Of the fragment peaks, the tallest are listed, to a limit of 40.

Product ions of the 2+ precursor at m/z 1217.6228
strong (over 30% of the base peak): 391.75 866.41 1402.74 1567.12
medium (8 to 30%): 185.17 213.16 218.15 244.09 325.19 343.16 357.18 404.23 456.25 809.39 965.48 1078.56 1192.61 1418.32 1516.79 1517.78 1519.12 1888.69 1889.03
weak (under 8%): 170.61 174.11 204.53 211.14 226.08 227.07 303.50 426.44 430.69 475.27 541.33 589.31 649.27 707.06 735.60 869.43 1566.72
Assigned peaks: y(2) 218.15, y(3) 404.23, y(4) 475.27, y(5) 589.31, y(7) 809.39, y(8) 866.41, y(9) 965.48, y(10) 1078.56, y(11) 1192.61, y(13) 1402.74, y(14) 1516.79, b(2) 213.16, b(4) 456.25, a(2) 185.17, int(PL) 211.14, int(QD) 244.09, int(NPL) 325.19, int(VQD) 343.16, int(QDL) 357.18
Possible sequences:
* IVQDLGYENPLNLVGGYNAWAK, almost certain, 99%
Elemental formula: C112H168N28O33
Matched intensity: 64%
Cleavages seen: 13 of 21
Stretches of unproven order: I1-V2, Q3-D4, L5-E8, P10-L11, G16-Y17, A21-K22

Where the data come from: The sample derives from Schistosoma mansoni. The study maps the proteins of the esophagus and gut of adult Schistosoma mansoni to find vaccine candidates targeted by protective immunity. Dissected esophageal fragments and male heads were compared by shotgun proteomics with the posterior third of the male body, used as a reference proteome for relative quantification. The sample: material: esophageal fragment; time: adult, 45 days after mouse infection. Peptides were generated by digestion with trypsin.